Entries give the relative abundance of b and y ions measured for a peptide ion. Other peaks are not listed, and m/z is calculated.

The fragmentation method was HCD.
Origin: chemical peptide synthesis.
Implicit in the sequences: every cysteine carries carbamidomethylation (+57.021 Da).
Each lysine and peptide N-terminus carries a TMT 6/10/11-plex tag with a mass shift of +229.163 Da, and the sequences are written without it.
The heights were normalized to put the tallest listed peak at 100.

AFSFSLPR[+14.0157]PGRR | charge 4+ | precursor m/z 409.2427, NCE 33
175.119(52%) <y1>
243.151(6%) <y4^2>
251.493(8%) <y6^3>
289.187(3%) <y7^3>
301.207(58%) <b1>
318.198(8%) <y8^3>
328.209(3%) <y5^2>
367.221(11%) <y9^3>
376.736(70%) <y6^2>
433.278(22%) <y7^2>
448.276(82%) <b2>
476.794(100%) <y8^2>
485.294(7%) <y4>
487.284(4%) <b11^3>
535.308(96%) <b3>
550.328(25%) <y9^2>
593.844(20%) <y10^2>
667.378(9%) <y11^2>
682.376(23%) <b4>
769.408(18%) <b5>